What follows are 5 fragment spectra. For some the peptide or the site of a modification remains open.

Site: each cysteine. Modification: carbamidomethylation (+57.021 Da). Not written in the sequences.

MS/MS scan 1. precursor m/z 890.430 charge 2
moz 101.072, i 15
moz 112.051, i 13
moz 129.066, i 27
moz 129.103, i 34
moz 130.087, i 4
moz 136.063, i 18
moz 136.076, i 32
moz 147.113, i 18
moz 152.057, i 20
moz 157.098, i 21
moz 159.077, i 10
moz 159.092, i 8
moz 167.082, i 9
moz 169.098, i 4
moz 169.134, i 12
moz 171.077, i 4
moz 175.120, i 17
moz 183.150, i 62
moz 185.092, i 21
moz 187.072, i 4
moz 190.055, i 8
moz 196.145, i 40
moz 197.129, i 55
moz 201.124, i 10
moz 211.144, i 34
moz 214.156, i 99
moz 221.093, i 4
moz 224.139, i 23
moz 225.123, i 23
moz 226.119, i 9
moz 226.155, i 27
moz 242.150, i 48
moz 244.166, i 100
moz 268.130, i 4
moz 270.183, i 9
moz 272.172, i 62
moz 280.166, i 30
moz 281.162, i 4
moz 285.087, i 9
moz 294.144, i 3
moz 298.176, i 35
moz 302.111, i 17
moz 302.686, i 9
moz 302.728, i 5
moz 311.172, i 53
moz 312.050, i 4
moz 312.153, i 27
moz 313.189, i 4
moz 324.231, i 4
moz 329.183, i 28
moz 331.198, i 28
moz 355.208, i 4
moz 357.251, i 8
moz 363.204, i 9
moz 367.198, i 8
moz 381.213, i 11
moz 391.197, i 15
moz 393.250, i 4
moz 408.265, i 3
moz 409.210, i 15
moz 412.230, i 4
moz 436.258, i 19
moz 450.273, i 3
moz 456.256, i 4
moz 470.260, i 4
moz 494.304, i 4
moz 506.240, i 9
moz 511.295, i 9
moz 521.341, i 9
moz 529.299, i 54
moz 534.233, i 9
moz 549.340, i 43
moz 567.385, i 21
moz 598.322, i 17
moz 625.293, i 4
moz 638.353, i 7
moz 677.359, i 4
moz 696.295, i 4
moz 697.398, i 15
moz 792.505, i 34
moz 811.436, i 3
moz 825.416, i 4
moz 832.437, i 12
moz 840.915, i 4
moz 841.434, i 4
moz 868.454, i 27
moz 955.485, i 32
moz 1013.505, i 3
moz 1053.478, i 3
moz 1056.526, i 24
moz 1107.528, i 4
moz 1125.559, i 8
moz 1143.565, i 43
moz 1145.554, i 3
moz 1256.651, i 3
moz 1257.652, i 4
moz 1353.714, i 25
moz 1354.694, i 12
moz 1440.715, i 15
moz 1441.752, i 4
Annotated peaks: 101.072: a1 | 129.103: y1-18 | 130.087: y1-17 | 147.113: y1 | 157.098: internal SP-28 | 167.082: internal SP-18 | 183.150: internal PL-28 | 185.092: internal SP | 201.124: internal IS | 211.144: internal PL | 214.156: a2 | 224.139: b2-18 | 225.123: b2-17 | 226.155: y2-18 | 242.150: b2 | 244.166: y2 | 280.166: internal ISP-18 | 298.176: internal ISP | 311.172: b3-18 | 312.153: b3-17 | 313.189: y3-18 | 329.183: b3 | 331.198: y3 | 409.210: b4-17 | 529.299: y5 | 598.322: y6-98 | 677.359: y14-98^2+ | 696.295: y6 | 811.436: y8-98 | 868.454: y9-98 | 955.485: y10-98 | 1056.526: y11-98 | 1143.565: y12-98 | 1256.651: y13-98 | 1257.652: y13-98 isotope | 1353.714: y14-98
Candidate sequences: {"QISPLSTSGNVS(+79.97)PTSPK": "confident"}
Mods: phosphorylation on S12; Calculated mass: 1778.8452 Da; Intensity explained: 57%; Bond coverage: 7 of 16; Species: Neurospora crassa

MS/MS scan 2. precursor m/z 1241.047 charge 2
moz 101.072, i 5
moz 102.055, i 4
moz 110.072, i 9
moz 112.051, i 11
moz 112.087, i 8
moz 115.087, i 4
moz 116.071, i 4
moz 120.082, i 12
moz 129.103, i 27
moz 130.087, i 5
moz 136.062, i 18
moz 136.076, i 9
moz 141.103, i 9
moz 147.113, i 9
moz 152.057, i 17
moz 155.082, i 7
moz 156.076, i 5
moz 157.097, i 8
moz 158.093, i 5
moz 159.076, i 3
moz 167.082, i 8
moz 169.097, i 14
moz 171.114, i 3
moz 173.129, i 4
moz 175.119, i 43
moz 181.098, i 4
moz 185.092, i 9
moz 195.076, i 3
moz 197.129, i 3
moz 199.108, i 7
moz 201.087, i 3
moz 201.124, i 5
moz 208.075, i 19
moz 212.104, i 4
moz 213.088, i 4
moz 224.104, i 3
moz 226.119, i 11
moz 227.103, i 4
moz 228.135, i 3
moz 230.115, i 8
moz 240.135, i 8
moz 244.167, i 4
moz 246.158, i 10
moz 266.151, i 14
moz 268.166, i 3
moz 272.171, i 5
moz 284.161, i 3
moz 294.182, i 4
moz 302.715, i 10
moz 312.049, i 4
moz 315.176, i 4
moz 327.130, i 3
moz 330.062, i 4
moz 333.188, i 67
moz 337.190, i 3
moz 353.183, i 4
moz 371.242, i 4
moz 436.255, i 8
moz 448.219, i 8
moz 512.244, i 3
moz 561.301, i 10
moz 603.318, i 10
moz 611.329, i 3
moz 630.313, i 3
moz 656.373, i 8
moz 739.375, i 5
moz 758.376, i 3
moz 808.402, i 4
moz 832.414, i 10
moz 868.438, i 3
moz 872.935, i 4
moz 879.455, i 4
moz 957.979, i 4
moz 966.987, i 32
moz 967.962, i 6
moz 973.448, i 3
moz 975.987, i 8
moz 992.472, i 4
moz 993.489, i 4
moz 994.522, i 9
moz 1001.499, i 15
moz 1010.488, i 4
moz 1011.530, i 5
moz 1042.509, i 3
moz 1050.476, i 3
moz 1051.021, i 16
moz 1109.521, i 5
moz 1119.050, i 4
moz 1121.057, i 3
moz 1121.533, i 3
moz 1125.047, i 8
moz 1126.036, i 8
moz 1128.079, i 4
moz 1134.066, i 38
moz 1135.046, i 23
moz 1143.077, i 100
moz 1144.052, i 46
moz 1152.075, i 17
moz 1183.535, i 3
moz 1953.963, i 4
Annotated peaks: 101.072: imm. Q | 102.055: imm. E | 112.087: imm. R-17 | 120.082: imm. F | 157.097: a2 | 158.093: y1-17 | 167.082: b2-18 | 175.119: y1 | 185.092: b2 | 212.104: internal TAG-18 | 230.115: internal TAG | 246.158: y2 | 266.151: b3-18 | 284.161: b3 | 315.176: y3-18 | 333.188: y3 | 353.183: b4-98 | 448.219: y4 | 561.301: y5 | 630.313: y6-98 | 739.375: y13-98^2+ | 758.376: y7-98 | 832.414: y15-98^2+ | 966.987: y18-98^2+ | 1011.530: y9-98 | 1050.476: y19-98^2+ | 1109.521: y9
Candidate sequences: {"SPVS(+79.97)PTAGEFTFAPRQS(+79.97)LDSAR": "probable", "S(+79.97)PVSPTAGEFTFAPRQS(+79.97)LDSAR": "unlikely"}
Mods: phosphorylation on S4 and phosphorylation on S17; Calculated mass: 2480.0774 Da; Intensity explained: 31%; Bond coverage: 8 of 21; Species: Neurospora crassa

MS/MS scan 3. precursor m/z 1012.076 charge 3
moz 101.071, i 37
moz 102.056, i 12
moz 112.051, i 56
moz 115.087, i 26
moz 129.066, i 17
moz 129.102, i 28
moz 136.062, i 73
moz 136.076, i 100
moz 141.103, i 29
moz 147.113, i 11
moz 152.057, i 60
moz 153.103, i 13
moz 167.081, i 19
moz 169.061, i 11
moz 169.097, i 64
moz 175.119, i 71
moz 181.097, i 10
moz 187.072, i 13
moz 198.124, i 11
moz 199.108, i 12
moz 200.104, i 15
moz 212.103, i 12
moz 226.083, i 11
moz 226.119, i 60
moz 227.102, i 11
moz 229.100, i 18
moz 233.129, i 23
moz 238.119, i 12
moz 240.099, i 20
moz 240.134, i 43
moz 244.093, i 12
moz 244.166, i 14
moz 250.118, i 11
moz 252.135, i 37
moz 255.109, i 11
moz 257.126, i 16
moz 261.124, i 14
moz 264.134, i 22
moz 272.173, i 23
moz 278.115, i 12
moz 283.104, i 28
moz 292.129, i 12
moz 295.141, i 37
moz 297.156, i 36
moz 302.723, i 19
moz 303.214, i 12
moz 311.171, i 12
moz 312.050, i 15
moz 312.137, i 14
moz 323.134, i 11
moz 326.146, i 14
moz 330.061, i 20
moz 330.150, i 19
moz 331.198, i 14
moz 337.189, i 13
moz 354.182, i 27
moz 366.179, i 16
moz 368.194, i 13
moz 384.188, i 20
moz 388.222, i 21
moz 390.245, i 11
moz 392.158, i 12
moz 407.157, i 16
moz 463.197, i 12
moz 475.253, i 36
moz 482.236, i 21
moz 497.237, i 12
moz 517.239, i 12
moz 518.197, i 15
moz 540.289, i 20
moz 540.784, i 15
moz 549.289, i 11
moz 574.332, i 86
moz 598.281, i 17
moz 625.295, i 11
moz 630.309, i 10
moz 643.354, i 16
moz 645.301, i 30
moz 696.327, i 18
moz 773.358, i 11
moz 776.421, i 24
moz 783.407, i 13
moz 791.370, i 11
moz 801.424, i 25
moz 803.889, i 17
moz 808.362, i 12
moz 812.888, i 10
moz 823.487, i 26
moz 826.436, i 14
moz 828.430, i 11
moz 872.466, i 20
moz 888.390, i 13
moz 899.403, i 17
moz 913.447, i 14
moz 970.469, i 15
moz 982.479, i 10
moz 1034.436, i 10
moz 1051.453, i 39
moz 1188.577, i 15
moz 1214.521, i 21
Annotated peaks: 101.071: imm. Q | 102.056: imm. E | 136.076: imm. Y | 175.119: y1 | 233.129: a2 | 257.126: internal QAG | 261.124: b2 | 297.156: internal PQA | 303.214: y2 | 312.137: internal PMT-18 | 330.150: internal PMT | 390.245: y3 | 407.157: internal YQD | 482.236: internal PQQQ | 517.239: b4 | 549.289: y11-98^2+ | 574.332: y5 | 598.281: y11^2+ | 643.354: y6-98 | 645.301: b5 | 773.358: internal PQQQYQ | 801.424: y8-98 | 808.362: b6 | 872.466: y9-98 | 899.403: y8 | 1034.436: b8-17 | 1051.453: b8 | 1214.521: b9
Candidate sequences: {"YPQQQYQDYPMTES(+79.97)PQAGTS(+79.97)PSSKR": "likely", "YPQQQYQDYPMT(+79.97)ESPQAGTS(+79.97)PSSKR": "unlikely"}
Species: Neurospora crassa

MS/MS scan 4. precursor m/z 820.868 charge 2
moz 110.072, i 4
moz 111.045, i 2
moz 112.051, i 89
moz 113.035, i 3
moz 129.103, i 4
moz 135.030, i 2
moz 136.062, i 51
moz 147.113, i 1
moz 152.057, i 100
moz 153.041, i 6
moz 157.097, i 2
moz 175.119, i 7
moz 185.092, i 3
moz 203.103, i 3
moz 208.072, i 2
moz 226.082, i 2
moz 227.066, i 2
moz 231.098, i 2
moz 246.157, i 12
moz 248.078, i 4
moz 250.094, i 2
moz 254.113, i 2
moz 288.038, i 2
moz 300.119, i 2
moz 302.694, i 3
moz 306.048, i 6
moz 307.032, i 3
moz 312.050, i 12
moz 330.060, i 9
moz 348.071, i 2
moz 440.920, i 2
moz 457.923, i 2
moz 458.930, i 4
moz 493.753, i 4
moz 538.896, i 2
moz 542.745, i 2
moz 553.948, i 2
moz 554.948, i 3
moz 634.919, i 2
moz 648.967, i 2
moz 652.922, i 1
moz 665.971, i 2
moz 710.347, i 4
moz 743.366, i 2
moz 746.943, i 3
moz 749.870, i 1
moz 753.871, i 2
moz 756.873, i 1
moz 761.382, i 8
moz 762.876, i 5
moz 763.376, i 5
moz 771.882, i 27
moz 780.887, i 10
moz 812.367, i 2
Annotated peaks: 157.097: a2 | 175.119: y1 | 185.092: b2 | 246.157: y2 | 254.113: b3-18 | 493.753: y9-98^2+ | 542.745: y9^2+ | 743.366: y7-18 | 761.382: y7 | 771.882: precursor-98^2+
Candidate sequences: {"SPSVADRS(+79.97)PSTTEAR": "probable"}
Mods: phosphorylation on S8; Calculated mass: 1639.7203 Da; Intensity explained: 15%; Bond coverage: 5 of 14; Species: Neurospora crassa

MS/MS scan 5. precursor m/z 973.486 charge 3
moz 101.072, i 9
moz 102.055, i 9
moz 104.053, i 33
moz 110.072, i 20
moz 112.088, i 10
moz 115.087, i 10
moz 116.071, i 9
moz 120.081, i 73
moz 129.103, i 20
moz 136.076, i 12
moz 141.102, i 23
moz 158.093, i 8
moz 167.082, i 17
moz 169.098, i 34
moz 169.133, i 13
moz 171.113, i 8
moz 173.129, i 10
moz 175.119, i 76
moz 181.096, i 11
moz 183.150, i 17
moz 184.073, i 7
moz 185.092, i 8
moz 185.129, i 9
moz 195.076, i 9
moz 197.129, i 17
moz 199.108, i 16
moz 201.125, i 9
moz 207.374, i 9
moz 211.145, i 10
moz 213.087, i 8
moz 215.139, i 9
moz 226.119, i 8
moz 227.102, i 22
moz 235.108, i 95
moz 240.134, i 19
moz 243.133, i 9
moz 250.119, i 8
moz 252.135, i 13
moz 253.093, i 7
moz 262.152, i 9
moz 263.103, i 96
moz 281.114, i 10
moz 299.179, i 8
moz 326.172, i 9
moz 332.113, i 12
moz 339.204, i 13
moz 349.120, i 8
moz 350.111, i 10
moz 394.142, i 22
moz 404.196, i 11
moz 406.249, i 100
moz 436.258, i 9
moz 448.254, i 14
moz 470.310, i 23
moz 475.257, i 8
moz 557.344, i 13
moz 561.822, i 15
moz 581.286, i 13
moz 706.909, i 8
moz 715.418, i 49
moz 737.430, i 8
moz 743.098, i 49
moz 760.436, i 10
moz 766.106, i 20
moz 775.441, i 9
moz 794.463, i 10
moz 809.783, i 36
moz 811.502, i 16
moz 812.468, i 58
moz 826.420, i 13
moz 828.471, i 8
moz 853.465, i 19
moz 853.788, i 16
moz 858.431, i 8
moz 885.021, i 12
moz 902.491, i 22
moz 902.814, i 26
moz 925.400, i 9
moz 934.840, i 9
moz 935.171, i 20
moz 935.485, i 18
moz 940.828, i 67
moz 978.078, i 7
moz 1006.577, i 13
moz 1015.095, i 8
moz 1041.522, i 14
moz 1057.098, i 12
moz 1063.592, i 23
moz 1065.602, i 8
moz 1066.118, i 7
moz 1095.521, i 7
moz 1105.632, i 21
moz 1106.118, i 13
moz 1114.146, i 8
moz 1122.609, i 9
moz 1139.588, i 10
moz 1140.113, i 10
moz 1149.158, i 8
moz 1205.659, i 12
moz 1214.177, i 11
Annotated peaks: 104.053: imm. M | 112.088: imm. R-17 | 120.081: imm. F | 158.093: y1-17 | 169.133: internal PV-28 | 171.113: internal PT-28 | 173.129: internal IS-28 | 175.119: y1 | 181.096: internal PT-18 | 183.150: internal PL-28 | 197.129: internal PV | 199.108: internal PT | 201.125: internal IS | 211.145: internal PL | 235.108: a2 | 263.103: b2 | 394.142: b3 | 406.249: y7^2+ | 470.310: y4 | 561.822: y10^2+ | 706.909: y13-17^2+ | 715.418: y13^2+ | 794.463: y7-17 | 811.502: y7 | 828.471: y15-17^2+ | 885.021: y16-17^2+ | 940.828: precursor-98^3+ | 978.078: y18-17^2+ | 1006.577: y19-17^2+ | 1015.095: y19^2+ | 1057.098: y20-17^2+ | 1065.602: y20^2+ | 1114.146: y21^2+ | 1214.177: y23-98^2+
Candidate sequences: {"DFMMS(+79.97)PTGSVISRPPLPVDANRPVVR": "probable"}
Mods: phosphorylation on S5; Calculated mass: 2917.4344 Da; Intensity explained: 49%; Bond coverage: 10 of 25; Species: Neurospora crassa

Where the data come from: organism=Neurospora crassa. Conditions of this sample: strain: FGSC 2489; genotype: wild type; medium: Vogel's salts, pre-grown on 2% sucrose; treatment: D-galacturonic acid + L-rhamnose; dose: 1 mM each; time: 2 minute; extract: IMAC phosphopeptide enrichment. The digest was prepared with trypsin. Instrument = Q Exactive.